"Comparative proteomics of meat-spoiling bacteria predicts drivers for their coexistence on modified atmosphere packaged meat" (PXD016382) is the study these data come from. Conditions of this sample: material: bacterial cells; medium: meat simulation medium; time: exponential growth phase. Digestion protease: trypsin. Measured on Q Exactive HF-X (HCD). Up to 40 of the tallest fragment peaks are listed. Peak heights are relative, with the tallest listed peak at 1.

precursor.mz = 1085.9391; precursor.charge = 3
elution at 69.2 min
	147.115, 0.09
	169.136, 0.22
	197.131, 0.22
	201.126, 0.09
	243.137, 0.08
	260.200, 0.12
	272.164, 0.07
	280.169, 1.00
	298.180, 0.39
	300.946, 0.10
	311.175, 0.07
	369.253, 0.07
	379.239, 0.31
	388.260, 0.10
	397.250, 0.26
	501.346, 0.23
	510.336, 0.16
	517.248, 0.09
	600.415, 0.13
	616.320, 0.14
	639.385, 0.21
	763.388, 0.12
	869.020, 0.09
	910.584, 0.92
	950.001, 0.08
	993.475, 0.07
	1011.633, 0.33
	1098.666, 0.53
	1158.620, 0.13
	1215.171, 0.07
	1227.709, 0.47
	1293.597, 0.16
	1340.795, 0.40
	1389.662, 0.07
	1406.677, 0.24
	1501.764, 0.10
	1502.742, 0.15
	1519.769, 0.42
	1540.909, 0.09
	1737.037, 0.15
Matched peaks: 147.12 = y1 +K, 260.20 = y2 +L, 388.26 = y3 +Q, 501.35 = y4 +L, 600.42 = y5 +V, 910.58 = y8 +PNV, 1011.63 = y9 +T, 1098.67 = y10 +S, 1227.71 = y11 +E, 1340.80 = y12 +I, 1540.91 = y14 +TV, 1737.04 = y16 +PV, 869.02 = y16^2, 517.25 = b5, 616.32 = b6 +V, 763.39 = b7 +F, 993.48 = b9 +TE, 1293.60 = b12 +NGE, 1406.68 = b13 +L, 1519.77 = b14 +I, 1389.66 = b13-NH3, 1501.76 = b14-H2O, 1502.74 = b14-NH3, 169.14 = int. PV-CO, 197.13 = int. PV, 201.13 = int. VT, 243.14 = int. EL, 280.17 = int. PVT-H2O, 298.18 = int. PVT, 311.18 = int. PNV, 397.25 = int. PVTV, 510.34 = int. PVTVI
Matches: {"VGMTQVFTENGELIPVTVIESTPNVVLQLK": 0.99}
Modifications: none
Molecular formula: C146H243N35O46S
Calculated mass: 3254.7472 Da
Explained intensity: 88%
Protein: Large ribosomal subunit protein uL3 (rplC, A0A2R7ZTX4)
Protein positions: 10-39
Protein's organism: Carnobacterium divergens
Residues whose order the peaks leave open: V1-Q5, T8-E9, N10-E12, P15-V16, T17-V18, P23-V25